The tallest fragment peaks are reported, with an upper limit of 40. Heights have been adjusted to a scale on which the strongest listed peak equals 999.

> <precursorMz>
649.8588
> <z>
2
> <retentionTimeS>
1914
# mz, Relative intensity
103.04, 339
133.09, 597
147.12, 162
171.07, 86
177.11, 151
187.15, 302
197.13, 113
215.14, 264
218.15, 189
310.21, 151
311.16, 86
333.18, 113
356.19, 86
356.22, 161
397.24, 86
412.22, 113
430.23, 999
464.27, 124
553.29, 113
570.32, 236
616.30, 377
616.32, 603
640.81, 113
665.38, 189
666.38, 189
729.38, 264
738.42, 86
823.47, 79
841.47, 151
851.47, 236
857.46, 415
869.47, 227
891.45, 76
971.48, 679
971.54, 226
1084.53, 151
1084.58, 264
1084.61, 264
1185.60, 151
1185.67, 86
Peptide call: LTLNQLWPDAK, 0.99
Modified residues: none
Elemental formula: C60H95N15O17
Calculated monoisotopic mass: 1297.7030 Da
Share of listed intensity explained: 65%
Bond coverage: 10 of 10
Annotation: y4 430.23, y8 971.48, y5 616.32, y7 857.46, a2 187.15, b2 215.14, y6 729.38, y9 1084.58, b5 570.32, b7-H2O 851.47, b7 869.47, y2 218.15, b6-H2O 665.38, b6-NH3 666.38, y1 147.12, y10 1185.60, b3-H2O 310.21, b2-H2O 197.13, y3 333.18, y4-H2O 412.22, b5-NH3 553.29, y6-H2O++ 356.19

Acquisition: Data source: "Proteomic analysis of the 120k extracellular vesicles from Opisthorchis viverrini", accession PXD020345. The sample under study is from Opisthorchis viverrini. Experimental condition: material: 120k extracellular vesicles from adult worm excretory/secretory products; medium: RPMI 1640 with 1% glucose; extract: intravesicular cargo proteins (sonication release); fraction: gel slice 4. Protein digestion was performed with trypsin. The mass spectrometer was TripleTOF 6600.